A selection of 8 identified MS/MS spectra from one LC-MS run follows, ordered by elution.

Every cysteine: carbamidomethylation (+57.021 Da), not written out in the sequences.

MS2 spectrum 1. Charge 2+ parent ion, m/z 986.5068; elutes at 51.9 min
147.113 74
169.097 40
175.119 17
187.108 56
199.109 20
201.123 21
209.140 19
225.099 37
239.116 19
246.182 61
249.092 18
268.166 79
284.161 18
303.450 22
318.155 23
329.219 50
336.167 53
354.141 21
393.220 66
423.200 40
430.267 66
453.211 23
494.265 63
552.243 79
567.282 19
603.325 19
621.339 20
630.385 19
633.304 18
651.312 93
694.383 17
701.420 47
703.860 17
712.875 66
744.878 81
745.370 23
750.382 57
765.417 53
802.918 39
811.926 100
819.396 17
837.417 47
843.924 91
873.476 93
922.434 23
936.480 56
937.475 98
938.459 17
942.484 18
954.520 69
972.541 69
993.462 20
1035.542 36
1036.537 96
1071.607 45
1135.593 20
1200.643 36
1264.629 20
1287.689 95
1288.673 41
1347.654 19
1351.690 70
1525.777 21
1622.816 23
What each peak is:
mz,ion
147.113,y1 +K
246.182,y2 +V
393.220,y3 +M[+15.9949]
494.265,y4 +T
694.383,y6 +SL
765.417,y7 +A
937.475,y9 +GD
1036.537,y10 +V
1135.593,y11 +V
1264.629,y12 +E
1351.690,y13 +S
744.878,y14++ +H
843.924,y16++ +PT
187.108,b2 +VS
621.339,b6
837.417,b8 +SE
936.480,b9 +V
1035.542,b10 +V
329.219,y3-CH4SO
430.267,y4-CH4SO
630.385,y6-CH4SO
701.420,y7-CH4SO
972.541,y10-CH4SO
1071.607,y11-CH4SO
1200.643,y12-CH4SO
1287.689,y13-CH4SO
712.875,y14-CH4SO++
811.926,y16-CH4SO++
169.097,b2-H2O
268.166,b3-H2O
603.325,b6-H2O
819.396,b8-H2O
1347.654,b14-H2O
199.109,int PT
201.123,int SL
225.099,int HS
239.116,int TH
249.092,int TM[+15.9949]
284.161,int SVP
318.155,int PTH-H2O
336.167,int PTH
354.141,int HSE
423.200,int PTHS
453.211,int HSEV
552.243,int PTHSE
651.312,int PTHSEV
Best hit: VSVPTHSEVVGDASLTM[+15.9949]VK [0.99]
Mass error: +0.4 ppm
Bond coverage: 14 of 18
Protein's organism: Felis catus
Stretches of unproven order: V1-S2, P4-T5, G11-D12, S14-L15

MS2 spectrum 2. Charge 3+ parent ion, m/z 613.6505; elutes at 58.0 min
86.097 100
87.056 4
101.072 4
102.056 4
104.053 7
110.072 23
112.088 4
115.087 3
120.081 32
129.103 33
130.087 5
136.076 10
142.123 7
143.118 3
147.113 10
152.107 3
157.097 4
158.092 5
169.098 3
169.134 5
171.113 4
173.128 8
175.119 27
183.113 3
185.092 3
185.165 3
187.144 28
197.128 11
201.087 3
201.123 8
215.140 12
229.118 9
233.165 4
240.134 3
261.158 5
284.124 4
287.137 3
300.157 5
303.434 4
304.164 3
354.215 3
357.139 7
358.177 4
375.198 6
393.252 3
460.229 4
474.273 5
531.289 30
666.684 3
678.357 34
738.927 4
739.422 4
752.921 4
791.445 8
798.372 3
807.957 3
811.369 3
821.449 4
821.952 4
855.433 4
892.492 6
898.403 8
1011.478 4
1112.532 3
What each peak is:
mz,ion
175.119,y1 +R
304.164,y2 +E
375.198,y3 +A
474.273,y4 +V
531.289,y5 +G
678.357,y6 +F
791.445,y7 +I
892.492,y8 +T
158.092,y1-NH3
287.137,y2-NH3
358.177,y3-NH3
129.103,int GV-CO
143.118,int VA-CO
157.097,int GV
171.113,int VA
173.128,int SL-CO
183.113,int SL-H2O
201.087,int AE
201.123,int SL
233.165,int IF-CO
261.158,int IF
300.157,int VAE
86.097,Imm-L/I
102.056,Imm-E
104.053,Imm-M
112.088,Imm-R-NH3
120.081,Imm-F
Best hit: MKKEDDSLTIFGVAER [0.98]
Mass error: +2.9 ppm
Bond coverage: 8 of 15
Protein's organism: Felis catus
Stretches of unproven order: M1-L8
Another precursor seems to contribute: LTLSCEEFVK, charge 2, m/z 613.32; its peaks: y1 147.113, b2 215.140, y3 393.252, y6 811.369, y7 898.403, y8 1011.478, y9 1112.532

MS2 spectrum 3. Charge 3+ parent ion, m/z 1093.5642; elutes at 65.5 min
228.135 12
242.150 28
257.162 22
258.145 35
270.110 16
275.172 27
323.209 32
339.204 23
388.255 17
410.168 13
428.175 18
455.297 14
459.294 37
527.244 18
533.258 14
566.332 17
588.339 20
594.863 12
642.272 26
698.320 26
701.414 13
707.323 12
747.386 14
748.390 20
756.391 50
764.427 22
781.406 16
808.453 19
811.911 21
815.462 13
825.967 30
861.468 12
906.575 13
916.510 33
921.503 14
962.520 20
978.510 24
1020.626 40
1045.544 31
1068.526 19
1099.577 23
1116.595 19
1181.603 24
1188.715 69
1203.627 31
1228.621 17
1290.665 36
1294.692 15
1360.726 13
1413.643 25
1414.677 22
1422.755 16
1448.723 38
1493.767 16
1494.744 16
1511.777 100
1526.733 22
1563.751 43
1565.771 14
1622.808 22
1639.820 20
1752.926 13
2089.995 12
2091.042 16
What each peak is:
mz,ion
275.172,y2 +QK
533.258,y4 +EE
748.390,y6 +SK
861.468,y7 +L
962.520,y8 +T
1099.577,y9 +H
1228.621,y10 +E
1511.777,y13 +PSV
756.391,y13++
1752.926,y15 +IQ
978.510,y26+++
781.406,b7
1413.643,b13
707.323,b13++
1526.733,b14 +I
1639.820,b15 +I
257.162,y2-H2O
258.145,y2-NH3
1493.767,y13-H2O
1494.744,y13-NH3
747.386,y13-H2O++
811.911,y14-NH3++
698.320,b13-H2O++
323.209,int PPK
339.204,int IQP
Best hit: ESEPPKLTDEETGIIQPSVEHTLSKEEQK [0.90]
Mass error: +15.4 ppm
Bond coverage: 13 of 28
Protein's organism: Felis catus
Stretches of unproven order: E1-E3, P4-L7, T8-G13, P17-V19, S24-K25, Q28-K29

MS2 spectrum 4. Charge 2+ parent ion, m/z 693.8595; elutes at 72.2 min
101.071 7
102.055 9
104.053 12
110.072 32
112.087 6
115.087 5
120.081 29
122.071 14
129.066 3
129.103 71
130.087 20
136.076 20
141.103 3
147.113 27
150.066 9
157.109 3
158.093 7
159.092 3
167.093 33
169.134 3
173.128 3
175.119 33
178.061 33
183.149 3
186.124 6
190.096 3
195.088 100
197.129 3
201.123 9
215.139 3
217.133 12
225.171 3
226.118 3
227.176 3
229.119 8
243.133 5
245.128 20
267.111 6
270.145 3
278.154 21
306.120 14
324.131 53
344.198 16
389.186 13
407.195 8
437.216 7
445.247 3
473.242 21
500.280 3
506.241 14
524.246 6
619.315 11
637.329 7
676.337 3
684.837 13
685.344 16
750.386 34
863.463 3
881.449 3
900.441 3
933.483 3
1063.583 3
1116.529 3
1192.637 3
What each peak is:
mz,ion
147.113,y1 +K
278.154,y2 +M
407.195,y3 +E
750.386,y6 +PFV
863.463,y7 +I
1063.583,y9 +LS
1192.637,y10 +E
195.088,b2 +GH
324.131,b3 +E
437.216,b4 +L
524.246,b5 +S
637.329,b6 +I
881.449,b8 +PF
129.103,y1-H2O
130.087,y1-NH3
389.186,y3-H2O
933.483,y8-NH3
306.120,b3-H2O
506.241,b5-H2O
619.315,b6-H2O
167.093,a2
685.344,p-NH3++
173.128,int LS-CO
201.123,int LS
215.139,int EL-CO
217.133,int PF-CO
229.119,int VE
243.133,int EL
245.128,int PF
267.111,int HE
344.198,int PFV
445.247,int SIPF
473.242,int PFVE
102.055,Imm-E
104.053,Imm-M
110.072,Imm-H
120.081,Imm-F
Best hit: GHELSIPFVEMK [0.99]
Mass error: +2.3 ppm
Bond coverage: 9 of 11
Protein's organism: Felis catus
Stretches of unproven order: G1-H2, P7-F8

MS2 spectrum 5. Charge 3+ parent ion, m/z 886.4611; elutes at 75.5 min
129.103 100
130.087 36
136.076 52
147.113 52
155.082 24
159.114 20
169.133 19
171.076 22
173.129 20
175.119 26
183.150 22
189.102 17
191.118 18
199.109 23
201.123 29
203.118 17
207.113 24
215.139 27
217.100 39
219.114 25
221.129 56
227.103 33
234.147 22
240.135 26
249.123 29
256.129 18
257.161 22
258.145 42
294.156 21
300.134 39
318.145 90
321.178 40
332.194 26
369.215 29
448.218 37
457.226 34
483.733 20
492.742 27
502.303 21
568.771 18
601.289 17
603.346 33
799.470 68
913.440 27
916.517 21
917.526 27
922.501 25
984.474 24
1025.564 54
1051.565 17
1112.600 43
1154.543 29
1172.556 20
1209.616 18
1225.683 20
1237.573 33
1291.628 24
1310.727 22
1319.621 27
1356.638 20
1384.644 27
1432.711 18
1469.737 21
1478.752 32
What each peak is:
mz,ion
147.113,y1 +K
332.194,y3 +GQ
502.303,y5 +AV
603.346,y6 +T
799.470,y8 +PV
1025.564,y10 +PE
1112.600,y11 +S
1225.683,y12 +I
201.123,b2 +SL
601.289,b5 +RDE
913.440,b9
457.226,b9++
984.474,b10 +A
492.742,b10++
1172.556,b12 +ST
1319.621,b13 +F
1432.711,b14 +I
129.103,y1-H2O
130.087,y1-NH3
257.161,y2-H2O
258.145,y2-NH3
448.218,b9-H2O++
483.733,b10-H2O++
1154.543,b12-H2O
173.129,a2
1291.628,a13
256.129,int PSA
369.215,int PVTA
Best hit: SLRDEGPSAASTFIISPEPVTAVGQK [0.99]
Mass error: -3.5 ppm
Bond coverage: 14 of 25
Protein's organism: Felis catus
Stretches of unproven order: S1-L2, R3-E5, G6-A9, S11-T12, P17-E18, P19-V20, A22-V23, G24-Q25

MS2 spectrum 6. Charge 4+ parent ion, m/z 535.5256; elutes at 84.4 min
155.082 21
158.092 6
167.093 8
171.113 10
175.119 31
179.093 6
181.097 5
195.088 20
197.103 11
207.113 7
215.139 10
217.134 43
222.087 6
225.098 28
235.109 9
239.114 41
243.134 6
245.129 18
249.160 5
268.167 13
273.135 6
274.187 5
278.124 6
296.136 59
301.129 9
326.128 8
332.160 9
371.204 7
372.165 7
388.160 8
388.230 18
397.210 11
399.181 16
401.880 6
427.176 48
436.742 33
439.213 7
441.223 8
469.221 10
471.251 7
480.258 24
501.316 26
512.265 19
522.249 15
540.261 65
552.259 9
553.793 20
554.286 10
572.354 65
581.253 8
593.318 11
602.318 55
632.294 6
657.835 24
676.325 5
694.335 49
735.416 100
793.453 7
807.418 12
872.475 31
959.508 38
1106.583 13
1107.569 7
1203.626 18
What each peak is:
mz,ion
175.119,y1 +R
274.187,y2 +V
388.230,y3 +N
501.316,y4 +L
572.354,y5 +A
735.416,y6 +Y
872.475,y7 +H
436.742,y7++
959.508,y8 +S
480.258,y8++
1106.583,y9 +F
553.793,y9++
1203.626,y10 +P
602.318,y10++
401.880,y10+++
239.114,b2 +TH
296.136,b3 +G
427.176,b4 +M
540.261,b5 +L
694.335,b7 +PG
807.418,b8 +L
158.092,y1-NH3
371.204,y3-NH3
471.251,y8-H2O++
593.318,y10-H2O++
657.835,y11-H2O++
278.124,b3-H2O
522.249,b5-H2O
676.325,b7-H2O
399.181,a4
512.265,a5
155.082,int PG
167.093,int HG-CO
171.113,int GL
195.088,int HG
197.103,int SH-CO
207.113,int FS-CO
215.139,int LE-CO
217.134,int PF-CO
225.098,int SH
235.109,int FS
243.134,int LE
245.129,int PF
268.167,int LPG
273.135,int HY-CO
301.129,int HY
326.128,int HGM
332.160,int PFS
372.165,int FSH
388.160,int SHY
397.210,int PGLE
439.213,int HGML
469.221,int PFSH
Best hit: THGMLPGLEPFSHYALNVR [0.99]
Mass error: +0.1 ppm
Bond coverage: 16 of 18
Protein's organism: Felis catus
Stretches of unproven order: T1-H2, P6-G7

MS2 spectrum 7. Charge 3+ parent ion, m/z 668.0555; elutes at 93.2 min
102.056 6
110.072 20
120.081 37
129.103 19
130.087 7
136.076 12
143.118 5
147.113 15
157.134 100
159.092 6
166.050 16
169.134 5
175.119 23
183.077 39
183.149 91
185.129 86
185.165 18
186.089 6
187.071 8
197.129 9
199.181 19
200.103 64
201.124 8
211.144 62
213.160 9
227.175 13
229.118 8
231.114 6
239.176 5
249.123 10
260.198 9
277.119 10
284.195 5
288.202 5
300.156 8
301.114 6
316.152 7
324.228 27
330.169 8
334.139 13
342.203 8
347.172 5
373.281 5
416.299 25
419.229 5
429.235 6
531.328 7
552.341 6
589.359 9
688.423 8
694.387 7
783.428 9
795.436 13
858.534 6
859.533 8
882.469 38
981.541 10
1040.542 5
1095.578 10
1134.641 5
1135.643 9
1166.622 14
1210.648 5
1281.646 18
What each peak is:
mz,ion
175.119,y1 +R
288.202,y2 +I
416.299,y3 +K
531.328,y4 +D
694.387,y5 +Y
795.436,y6 +T
882.469,y7 +S
981.541,y8 +V
1095.578,y9 +N
1166.622,y10 +A
1281.646,y11 +D
185.129,b2 +AI
284.195,b3 +V
157.134,a2
300.156,int LDA
301.114,int DAN
324.228,int PIL
342.203,int LLD
552.341,int PILLD
136.076,Imm-Y
Best hit: AIVPILLDANVSTYDKIR selected as M+1 [0.90]
Bond coverage: 13 of 17
Stretches of unproven order: A1-I2, P4-L7

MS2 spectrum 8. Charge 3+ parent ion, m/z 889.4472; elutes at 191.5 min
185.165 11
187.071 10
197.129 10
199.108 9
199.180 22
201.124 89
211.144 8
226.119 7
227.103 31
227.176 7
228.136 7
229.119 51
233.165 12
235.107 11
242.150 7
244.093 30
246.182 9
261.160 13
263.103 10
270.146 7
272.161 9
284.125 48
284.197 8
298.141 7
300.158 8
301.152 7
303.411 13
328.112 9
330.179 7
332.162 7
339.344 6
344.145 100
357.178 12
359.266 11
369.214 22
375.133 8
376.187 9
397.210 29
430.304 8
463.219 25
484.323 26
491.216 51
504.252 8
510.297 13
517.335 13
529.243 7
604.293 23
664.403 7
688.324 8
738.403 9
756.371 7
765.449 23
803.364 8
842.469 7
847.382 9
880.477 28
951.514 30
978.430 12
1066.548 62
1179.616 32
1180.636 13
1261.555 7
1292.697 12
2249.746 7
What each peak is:
mz,ion
246.182,y2 +VK
359.266,y3 +L
430.304,y4 +A
517.335,y5 +S
664.403,y6 +F
765.449,y7 +T
880.477,y8 +D
951.514,y9 +A
1066.548,y10 +D
1179.616,y11 +L
1292.697,y12 +L
229.119,b2 +DL
344.145,b3 +D
491.216,b4 +F
604.293,b5 +I
847.382,b7 +QD
978.430,b8 +M
1261.555,b11 +PEG
201.124,a2
463.219,a4
187.071,int EG
199.108,int PE-CO
199.180,int LL-CO
227.103,int PE
227.176,int LL
233.165,int FI-CO
235.107,int FS
242.150,int IQ
244.093,int QD
261.160,int FI
263.103,int DF
272.161,int SAL
284.125,int PEG
284.197,int GLL
300.158,int EGL
357.178,int IQD
375.133,int QDM
376.187,int LDF
397.210,int PEGL
Best hit: DLDFIQDMPEGLLLDADTFSALVK [0.99]
Mass error: +0.0 ppm
Bond coverage: 18 of 23
Protein's organism: Felis catus
Stretches of unproven order: D1-L2, Q6-D7, P9-G11, V23-K24

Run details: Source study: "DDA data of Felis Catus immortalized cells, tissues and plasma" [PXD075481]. Biological source: Felis catus. Proteins were subjected to digestion with trypsin. The measurements used Q Exactive HF as the mass spectrometer and HCD for fragmentation.